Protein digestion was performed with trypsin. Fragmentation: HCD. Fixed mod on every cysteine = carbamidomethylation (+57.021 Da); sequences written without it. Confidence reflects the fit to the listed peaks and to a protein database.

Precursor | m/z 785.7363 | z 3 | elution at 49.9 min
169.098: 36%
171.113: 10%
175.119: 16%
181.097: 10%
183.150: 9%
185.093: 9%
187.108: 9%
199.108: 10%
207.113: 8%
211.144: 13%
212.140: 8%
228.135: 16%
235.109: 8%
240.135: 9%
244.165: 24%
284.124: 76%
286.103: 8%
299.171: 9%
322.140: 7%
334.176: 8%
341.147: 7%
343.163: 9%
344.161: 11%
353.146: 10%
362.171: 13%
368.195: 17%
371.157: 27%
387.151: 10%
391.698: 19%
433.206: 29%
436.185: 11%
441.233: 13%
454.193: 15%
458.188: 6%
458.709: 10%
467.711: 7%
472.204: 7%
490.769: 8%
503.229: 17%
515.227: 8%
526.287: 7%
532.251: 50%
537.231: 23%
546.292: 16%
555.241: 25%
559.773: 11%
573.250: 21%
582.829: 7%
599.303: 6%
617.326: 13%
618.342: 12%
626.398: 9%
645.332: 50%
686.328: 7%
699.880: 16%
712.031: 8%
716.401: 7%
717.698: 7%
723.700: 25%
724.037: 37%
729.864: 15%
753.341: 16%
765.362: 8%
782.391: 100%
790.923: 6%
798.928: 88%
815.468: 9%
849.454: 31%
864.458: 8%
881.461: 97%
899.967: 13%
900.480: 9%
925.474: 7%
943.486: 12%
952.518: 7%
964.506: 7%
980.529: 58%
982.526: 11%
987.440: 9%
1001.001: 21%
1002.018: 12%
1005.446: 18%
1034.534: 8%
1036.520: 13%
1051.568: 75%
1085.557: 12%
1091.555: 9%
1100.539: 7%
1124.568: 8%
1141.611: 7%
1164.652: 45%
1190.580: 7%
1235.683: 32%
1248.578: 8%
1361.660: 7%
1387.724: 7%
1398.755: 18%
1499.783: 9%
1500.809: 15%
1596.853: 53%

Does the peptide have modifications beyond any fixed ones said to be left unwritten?
No, none to report.

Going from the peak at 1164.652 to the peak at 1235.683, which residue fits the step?
The difference is 71.031, which corresponds to alanine (A), residue mass 71.037.

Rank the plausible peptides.
- SVPADSTTPTYALAVVHINNER (confidence 99%)

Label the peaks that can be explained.
175.119: y(1)+; 532.251: y(4)+; 645.332: y(5)+; 782.391: y(6)+; 391.698: y(6)++; 881.461: y(7)+; 441.233: y(7)++; 980.529: y(8)+; 490.769: y(8)++; 1051.568: y(9)+; 526.287: y(9)++; 1164.652: y(10)+; 582.829: y(10)++; 1235.683: y(11)+; 618.342: y(11)++; 1398.755: y(12)+; 699.880: y(12)++; 1499.783: y(13)+; 1596.853: y(14)+; 798.928: y(14)++; 849.454: y(15)++; 899.967: y(16)++; 943.486: y(17)++; 1001.001: y(18)++; 1036.520: y(19)++; 723.700: y(20)+++; 187.108: b(2)+; 515.227: y(4)-NH3+; 765.362: y(6)-NH3+; 1034.534: y(9)-NH3+; 169.098: b(2)-H2O+; 171.113: AV internal; 181.097: TP-H2O internal; 199.108: TP internal; 207.113: YA-CO internal; 228.135: IN internal; 235.109: YA internal; 284.124: PAD internal; 344.161: PTY-H2O internal; 362.171: PTY internal; 371.157: PADS internal; 433.206: PTYA internal; 472.204: PADST internal; 546.292: PTYAL internal; 573.250: PADSTT internal; 617.326: PTYALA internal; 724.037: y(20)+++ iso1